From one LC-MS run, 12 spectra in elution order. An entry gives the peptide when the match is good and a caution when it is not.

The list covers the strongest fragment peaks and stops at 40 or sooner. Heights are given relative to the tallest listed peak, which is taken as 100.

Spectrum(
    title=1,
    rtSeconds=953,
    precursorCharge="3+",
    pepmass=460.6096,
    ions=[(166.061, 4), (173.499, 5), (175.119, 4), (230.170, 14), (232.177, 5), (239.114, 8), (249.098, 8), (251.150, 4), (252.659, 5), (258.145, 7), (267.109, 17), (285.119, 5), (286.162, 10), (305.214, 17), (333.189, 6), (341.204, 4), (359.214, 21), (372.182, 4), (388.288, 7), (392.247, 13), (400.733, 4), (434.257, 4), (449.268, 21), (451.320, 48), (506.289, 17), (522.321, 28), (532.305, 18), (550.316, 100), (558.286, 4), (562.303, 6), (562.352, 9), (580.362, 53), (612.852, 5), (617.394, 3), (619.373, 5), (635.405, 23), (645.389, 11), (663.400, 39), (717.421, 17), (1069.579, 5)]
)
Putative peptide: [TMTpro]-SGTIHEK[TMTpro] 0.99
Annotated peaks: 550.316 -> b3, 580.362 -> y2, 451.320 -> y1, 663.400 -> b4, 522.321 -> a3, 635.405 -> a4, 449.268 -> b2, 359.214 -> y3 2+, 532.305 -> b3-H2O, 305.214 -> cleaved tag, 717.421 -> y3, 267.109 -> int(HE), 392.247 -> b1, 645.389 -> b4-H2O, 562.352 -> y2-H2O, 239.114 -> int(HE-CO), 249.098 -> int(HE-H2O), 400.733 -> b5 2+, 251.150 -> int(IH)

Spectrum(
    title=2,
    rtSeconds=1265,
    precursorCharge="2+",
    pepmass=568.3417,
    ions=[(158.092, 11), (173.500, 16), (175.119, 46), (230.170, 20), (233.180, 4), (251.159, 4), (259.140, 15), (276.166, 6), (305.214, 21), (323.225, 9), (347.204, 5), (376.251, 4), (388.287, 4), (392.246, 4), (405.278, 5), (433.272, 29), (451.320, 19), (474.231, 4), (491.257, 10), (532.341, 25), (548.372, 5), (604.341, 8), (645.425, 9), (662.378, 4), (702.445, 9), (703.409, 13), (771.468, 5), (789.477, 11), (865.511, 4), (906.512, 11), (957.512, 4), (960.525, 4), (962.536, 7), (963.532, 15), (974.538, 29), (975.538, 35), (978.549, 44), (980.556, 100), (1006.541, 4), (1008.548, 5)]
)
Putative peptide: [TMTpro]-QVLGSATR 0.99
Annotated peaks: 175.119 -> y1, 433.272 -> b1, 532.341 -> b2, 305.214 -> cleaved tag, 259.140 -> y2-NH3, 703.409 -> y7, 789.477 -> b5, 158.092 -> y1-NH3, 491.257 -> y5, 702.445 -> b4, 645.425 -> b3, 604.341 -> y6, 276.166 -> y2, 771.468 -> b5-H2O, 405.278 -> a1, 347.204 -> y3, 474.231 -> y5-NH3

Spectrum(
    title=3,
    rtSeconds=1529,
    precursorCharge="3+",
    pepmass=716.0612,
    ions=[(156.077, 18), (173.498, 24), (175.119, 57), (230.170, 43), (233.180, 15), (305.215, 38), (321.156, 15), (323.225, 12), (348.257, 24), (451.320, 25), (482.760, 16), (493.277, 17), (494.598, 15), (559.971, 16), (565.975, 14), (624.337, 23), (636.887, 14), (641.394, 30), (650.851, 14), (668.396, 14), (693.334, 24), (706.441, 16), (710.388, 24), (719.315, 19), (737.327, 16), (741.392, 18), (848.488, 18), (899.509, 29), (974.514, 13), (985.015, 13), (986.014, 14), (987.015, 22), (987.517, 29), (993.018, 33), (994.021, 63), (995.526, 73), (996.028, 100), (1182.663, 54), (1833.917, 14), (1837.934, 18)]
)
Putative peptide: [TMTpro]-NTSSNRPVSPHLTIYR 0.90
Annotated peaks: 175.119 -> y1, 1182.663 -> y10, 305.215 -> cleaved tag, 899.509 -> y7, 710.388 -> precursor-NH3 3+, 624.337 -> b9 2+, 741.392 -> b11 2+, 482.760 -> b6 2+, 321.156 -> y2-NH3

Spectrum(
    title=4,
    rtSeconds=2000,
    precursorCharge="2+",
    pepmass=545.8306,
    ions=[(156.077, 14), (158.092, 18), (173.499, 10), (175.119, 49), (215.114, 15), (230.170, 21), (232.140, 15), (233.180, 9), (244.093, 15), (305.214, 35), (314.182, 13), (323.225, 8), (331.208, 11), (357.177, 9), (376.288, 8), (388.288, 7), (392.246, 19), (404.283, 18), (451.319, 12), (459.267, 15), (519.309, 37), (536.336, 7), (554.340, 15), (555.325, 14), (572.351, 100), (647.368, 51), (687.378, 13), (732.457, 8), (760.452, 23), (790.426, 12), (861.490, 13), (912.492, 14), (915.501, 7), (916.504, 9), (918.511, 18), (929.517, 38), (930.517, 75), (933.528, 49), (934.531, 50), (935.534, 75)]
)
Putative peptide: [TMTpro]-VDQIVGR 0.98
Annotated peaks: 572.351 -> y5, 647.368 -> b3, 175.119 -> y1, 519.309 -> b2, 305.214 -> cleaved tag, 760.452 -> b4, 404.283 -> b1, 158.092 -> y1-NH3, 244.093 -> int(DQ), 215.114 -> y2-NH3, 232.140 -> y2, 555.325 -> y5-NH3, 314.182 -> y3-NH3, 687.378 -> y6, 331.208 -> y3, 357.177 -> int(DQI), 376.288 -> a1, 732.457 -> a4

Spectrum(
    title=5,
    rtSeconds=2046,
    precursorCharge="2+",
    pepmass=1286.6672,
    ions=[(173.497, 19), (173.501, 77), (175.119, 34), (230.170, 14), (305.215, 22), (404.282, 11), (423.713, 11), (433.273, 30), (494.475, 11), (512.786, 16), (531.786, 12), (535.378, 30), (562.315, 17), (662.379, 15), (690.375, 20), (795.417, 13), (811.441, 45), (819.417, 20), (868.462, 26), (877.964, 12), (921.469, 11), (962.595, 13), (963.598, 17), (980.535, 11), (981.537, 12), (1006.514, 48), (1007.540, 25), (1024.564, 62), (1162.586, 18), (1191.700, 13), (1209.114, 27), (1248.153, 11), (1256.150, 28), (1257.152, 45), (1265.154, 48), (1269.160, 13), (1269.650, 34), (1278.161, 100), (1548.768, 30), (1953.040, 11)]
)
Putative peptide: [TMTpro]-QEGAETLELSADGRPVTTHTR 0.90
Annotated peaks: 1278.161 -> precursor-NH3 2+, 1024.564 -> y9, 811.441 -> y7, 175.119 -> y1, 1548.768 -> b12, 433.273 -> b1, 868.462 -> y16-H2O 2+, 1007.540 -> y9-NH3, 305.215 -> cleaved tag, 690.375 -> b4, 819.417 -> b5, 1162.586 -> b8, 562.315 -> b2, 662.379 -> a4, 921.469 -> b15-NH3 2+

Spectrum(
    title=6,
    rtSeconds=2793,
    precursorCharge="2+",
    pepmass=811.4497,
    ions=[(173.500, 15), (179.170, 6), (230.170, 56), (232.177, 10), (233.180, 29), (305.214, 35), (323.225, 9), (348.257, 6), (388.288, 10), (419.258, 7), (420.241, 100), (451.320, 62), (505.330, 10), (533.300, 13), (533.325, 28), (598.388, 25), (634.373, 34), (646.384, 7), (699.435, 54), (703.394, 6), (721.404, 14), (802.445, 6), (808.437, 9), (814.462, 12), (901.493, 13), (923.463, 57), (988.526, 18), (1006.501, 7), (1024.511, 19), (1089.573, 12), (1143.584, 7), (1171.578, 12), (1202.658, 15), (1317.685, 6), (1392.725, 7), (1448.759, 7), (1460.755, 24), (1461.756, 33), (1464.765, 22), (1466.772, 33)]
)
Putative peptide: [TMTpro]-DLTSSDTFK[TMTpro] 0.99
Annotated peaks: 420.241 -> b1, 451.320 -> y1, 923.463 -> b6, 699.435 -> y3, 305.214 -> cleaved tag, 634.373 -> b3, 533.325 -> b2, 598.388 -> y2, 1024.511 -> b7, 988.526 -> y6, 1202.658 -> y8, 721.404 -> b4, 901.493 -> y5, 1171.578 -> b8, 1089.573 -> y7, 814.462 -> y4, 505.330 -> a2, 808.437 -> b5, 1006.501 -> b7-H2O, 1143.584 -> a8, 703.394 -> b4-H2O, 802.445 -> precursor-H2O 2+

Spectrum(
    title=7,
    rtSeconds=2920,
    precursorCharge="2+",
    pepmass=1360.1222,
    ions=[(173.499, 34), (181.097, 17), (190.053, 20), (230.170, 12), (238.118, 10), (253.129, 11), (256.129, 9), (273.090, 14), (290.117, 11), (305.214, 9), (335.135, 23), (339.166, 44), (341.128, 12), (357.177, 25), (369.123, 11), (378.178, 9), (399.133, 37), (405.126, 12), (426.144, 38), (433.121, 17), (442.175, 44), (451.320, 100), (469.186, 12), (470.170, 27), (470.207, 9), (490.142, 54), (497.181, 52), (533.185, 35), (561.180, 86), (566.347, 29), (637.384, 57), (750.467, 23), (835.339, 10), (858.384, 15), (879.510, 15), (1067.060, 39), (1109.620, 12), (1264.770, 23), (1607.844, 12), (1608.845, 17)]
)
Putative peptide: [Acetyl]-M[Oxidation]MC[Carbamidomethyl]GAPSATM[Oxidation]PATTETQEIADK[TMTpro] 0.60; else [Acetyl]-M[Oxidation]M[Oxidation]C[Carbamidomethyl]GAPSATMPATTETQEIADK[TMTpro] 0.25; else [Acetyl]-MM[Oxidation]C[Carbamidomethyl]GAPSATM[Oxidation]PATTETQEIADK[TMTpro] 0.05
Positional isomers that this scan does not fully resolve.
Annotated peaks (top candidate): 451.320 -> y1, 637.384 -> y3, 566.347 -> y2, 357.177 -> int(PSAT), 750.467 -> y4, 190.053 -> b1, 1608.845 -> y12 iso1, 879.510 -> y5, 1607.844 -> y12, 238.118 -> int(APS-H2O), 305.214 -> cleaved tag, 256.129 -> int(APS)

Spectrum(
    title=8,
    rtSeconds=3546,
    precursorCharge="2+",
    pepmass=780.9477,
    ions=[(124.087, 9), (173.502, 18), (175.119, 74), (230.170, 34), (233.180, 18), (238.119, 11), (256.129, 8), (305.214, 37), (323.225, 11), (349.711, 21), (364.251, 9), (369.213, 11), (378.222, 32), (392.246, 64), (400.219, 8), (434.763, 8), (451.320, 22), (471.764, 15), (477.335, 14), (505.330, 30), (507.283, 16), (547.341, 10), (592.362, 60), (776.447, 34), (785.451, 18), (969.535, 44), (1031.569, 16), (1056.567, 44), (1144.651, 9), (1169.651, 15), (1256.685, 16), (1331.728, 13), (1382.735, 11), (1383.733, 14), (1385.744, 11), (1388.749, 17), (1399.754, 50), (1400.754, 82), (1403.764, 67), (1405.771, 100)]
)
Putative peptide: [TMTpro]-SISPSPSAILER 0.99
Annotated peaks: 175.119 -> y1, 392.246 -> b1, 592.362 -> b3, 1056.567 -> y10, 969.535 -> y9, 305.214 -> cleaved tag, 776.447 -> b5, 505.330 -> b2, 785.451 -> y7, 1031.569 -> b8, 1169.651 -> y11, 477.335 -> a2, 369.213 -> int(PSAI), 238.119 -> int(PSA-H2O), 364.251 -> a1, 1144.651 -> b9, 400.219 -> y3-NH3, 256.129 -> int(PSA)

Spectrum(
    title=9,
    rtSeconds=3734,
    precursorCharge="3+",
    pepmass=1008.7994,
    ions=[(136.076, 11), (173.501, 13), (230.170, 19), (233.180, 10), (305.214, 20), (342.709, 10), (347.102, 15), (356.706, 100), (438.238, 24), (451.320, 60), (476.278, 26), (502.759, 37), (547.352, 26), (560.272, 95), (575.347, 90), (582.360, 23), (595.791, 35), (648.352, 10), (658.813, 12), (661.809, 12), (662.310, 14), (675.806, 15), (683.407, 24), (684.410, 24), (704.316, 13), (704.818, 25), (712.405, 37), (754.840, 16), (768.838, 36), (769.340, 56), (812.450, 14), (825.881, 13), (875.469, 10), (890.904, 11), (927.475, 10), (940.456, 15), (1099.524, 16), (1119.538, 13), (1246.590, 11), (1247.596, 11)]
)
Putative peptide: [TMTpro]-GGGVHYEDAC[Carbamidomethyl]GELEFGDDETMK[TMTpro] 0.99
Annotated peaks: 356.706 -> b5 2+, 560.272 -> b8 2+, 575.347 -> b4, 451.320 -> y1, 769.340 -> b12 2+ iso1, 502.759 -> b7 2+, 712.405 -> b5, 768.838 -> b12 2+, 595.791 -> b9 2+, 547.352 -> a4, 476.278 -> b3, 684.410 -> a5, 683.407 -> y3, 438.238 -> b6 2+, 582.360 -> y2, 305.214 -> cleaved tag, 1099.524 -> y7, 675.806 -> b10 2+, 347.102 -> int(DAC[Carbamidomethyl]), 812.450 -> y4, 704.316 -> b11 2+, 1119.538 -> b8, 1247.596 -> y8 iso1, 136.076 -> imm. Y, 1246.590 -> y8, 927.475 -> y5, 875.469 -> b6

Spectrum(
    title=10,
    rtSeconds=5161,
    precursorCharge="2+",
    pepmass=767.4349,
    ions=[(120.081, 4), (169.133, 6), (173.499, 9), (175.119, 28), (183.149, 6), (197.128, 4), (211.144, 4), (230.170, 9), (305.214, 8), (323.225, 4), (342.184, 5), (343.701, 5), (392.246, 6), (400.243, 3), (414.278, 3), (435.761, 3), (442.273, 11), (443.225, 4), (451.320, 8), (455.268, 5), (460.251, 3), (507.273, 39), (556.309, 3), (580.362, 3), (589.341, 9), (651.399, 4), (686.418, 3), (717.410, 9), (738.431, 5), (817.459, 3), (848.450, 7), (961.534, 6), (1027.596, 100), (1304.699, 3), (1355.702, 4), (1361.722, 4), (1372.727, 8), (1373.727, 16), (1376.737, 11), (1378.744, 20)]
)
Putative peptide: [TMTpro]-SDPIMLLRER 0.90
Annotated peaks: 507.273 -> b2, 175.119 -> y1, 717.410 -> b4, 305.214 -> cleaved tag, 848.450 -> b5, 392.246 -> b1, 961.534 -> b6, 183.149 -> int(PI-CO), 455.268 -> int(PIML), 342.184 -> int(PIM), 211.144 -> int(PI)

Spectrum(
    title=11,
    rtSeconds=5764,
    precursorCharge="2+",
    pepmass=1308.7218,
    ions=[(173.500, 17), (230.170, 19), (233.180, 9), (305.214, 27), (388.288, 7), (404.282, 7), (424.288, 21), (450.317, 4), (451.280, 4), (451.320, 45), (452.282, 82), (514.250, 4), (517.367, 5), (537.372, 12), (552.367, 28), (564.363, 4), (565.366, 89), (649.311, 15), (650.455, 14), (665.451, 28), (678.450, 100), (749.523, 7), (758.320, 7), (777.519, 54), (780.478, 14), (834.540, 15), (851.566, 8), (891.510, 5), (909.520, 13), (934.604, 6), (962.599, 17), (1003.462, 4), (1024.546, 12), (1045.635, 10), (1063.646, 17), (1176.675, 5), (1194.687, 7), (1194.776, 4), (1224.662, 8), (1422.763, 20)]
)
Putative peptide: [TMTpro]-FLLVGQTMPTSLDEDLTK[TMTpro] 0.99
Annotated peaks: 678.450 -> b3, 565.366 -> b2, 452.282 -> b1, 777.519 -> b4, 451.320 -> y1, 552.367 -> y2, 665.451 -> y3, 305.214 -> cleaved tag, 424.288 -> a1, 1422.763 -> y10, 962.599 -> b6, 1063.646 -> b7, 834.540 -> b5, 780.478 -> y4, 650.455 -> a3, 909.520 -> y5, 1024.546 -> y6, 537.372 -> a2, 1045.635 -> b7-H2O, 1224.662 -> y8, 1194.687 -> b8, 749.523 -> a4, 934.604 -> a6, 891.510 -> y5-H2O, 1176.675 -> b8-H2O, 514.250 -> int(PTSLD)

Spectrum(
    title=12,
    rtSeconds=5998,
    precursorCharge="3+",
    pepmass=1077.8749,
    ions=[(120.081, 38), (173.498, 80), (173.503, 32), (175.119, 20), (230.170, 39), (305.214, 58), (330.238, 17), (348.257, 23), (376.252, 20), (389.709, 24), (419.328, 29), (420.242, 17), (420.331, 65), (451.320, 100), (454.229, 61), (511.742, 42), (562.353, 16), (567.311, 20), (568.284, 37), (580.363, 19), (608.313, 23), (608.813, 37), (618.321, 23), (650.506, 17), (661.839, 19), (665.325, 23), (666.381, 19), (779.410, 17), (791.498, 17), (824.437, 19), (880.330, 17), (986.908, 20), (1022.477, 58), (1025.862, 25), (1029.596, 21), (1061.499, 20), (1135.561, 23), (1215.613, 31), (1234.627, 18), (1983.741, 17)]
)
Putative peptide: [TMTpro]-AEC[Carbamidomethyl]LEDLVSFIIEEPPQDM[Oxidation]DEK[TMTpro] 0.90
Annotated peaks: 451.320 -> y1, 1022.477 -> b6, 305.214 -> cleaved tag, 120.081 -> imm. F, 1215.613 -> y8-CH4SO, 348.257 -> a1, 665.325 -> b3, 1135.561 -> b7, 376.252 -> b1, 580.363 -> y2, 1234.627 -> b8, 562.353 -> y2-H2O

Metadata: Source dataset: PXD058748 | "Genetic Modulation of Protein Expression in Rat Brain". Organism: Rattus norvegicus. Sample details: material: whole brain. The peptides come from proteins digested with trypsin. The mass spectrometer used was Orbitrap Fusion, with HCD as the fragmentation method.